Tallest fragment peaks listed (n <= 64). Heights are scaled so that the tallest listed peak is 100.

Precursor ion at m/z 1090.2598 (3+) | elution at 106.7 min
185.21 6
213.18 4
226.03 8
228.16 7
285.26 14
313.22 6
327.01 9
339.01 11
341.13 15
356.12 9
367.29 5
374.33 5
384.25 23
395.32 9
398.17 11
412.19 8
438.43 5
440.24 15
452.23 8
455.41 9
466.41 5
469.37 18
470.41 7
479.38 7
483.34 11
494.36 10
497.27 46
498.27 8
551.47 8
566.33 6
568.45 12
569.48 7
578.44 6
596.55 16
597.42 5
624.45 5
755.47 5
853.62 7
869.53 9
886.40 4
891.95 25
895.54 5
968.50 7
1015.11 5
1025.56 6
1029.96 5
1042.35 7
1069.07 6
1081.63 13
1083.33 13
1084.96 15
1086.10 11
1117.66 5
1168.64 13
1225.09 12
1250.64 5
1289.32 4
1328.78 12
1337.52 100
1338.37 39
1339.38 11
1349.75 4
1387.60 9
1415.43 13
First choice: IVAGVGVPQLTALMEAVEAAHGADVPVIADGGIK
How sure: 0.90
Monoisotopic mass: 3267.7537 Da; Precursor mass error: +1.2 ppm; Share of listed intensity explained: 49%; Backbone bonds with an ion: 13 of 33; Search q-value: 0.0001; Observed mass: 3267.758 Da
Explained peaks: y27++ at 1337.52 | b6 at 497.27 | y27+++ at 891.95 | a6 at 469.37 | b7 at 596.55 | b5 at 440.24 | b4 at 341.13 | y11 at 1083.33 | y29++ at 1415.43 | y25++ at 1225.09 | y9 at 869.53 | y4-H2O at 356.12 | b6 M+1 at 498.27 | b6-H2O at 479.38 | y10 at 968.50 | y21++ at 1025.56 | a4 at 313.22 | a2 at 185.21 | b7 M+1 at 597.42 | y8-NH3 at 755.47 | y4 at 374.33 | y19++ at 895.54 | y23++ at 1117.66 | b2 at 213.18

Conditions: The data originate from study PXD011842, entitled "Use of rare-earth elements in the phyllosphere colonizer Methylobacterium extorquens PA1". Biological source: Methylorubrum extorquens PA1. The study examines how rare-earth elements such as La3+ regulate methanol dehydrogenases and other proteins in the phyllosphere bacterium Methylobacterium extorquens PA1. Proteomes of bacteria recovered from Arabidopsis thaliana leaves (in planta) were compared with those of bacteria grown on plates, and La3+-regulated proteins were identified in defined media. Digestion of the proteins employed trypsin. The peptide ions were fragmented by HCD; the mass spectrometer was Orbitrap Fusion. Expect fragment mass errors of up to 0.5 m/z.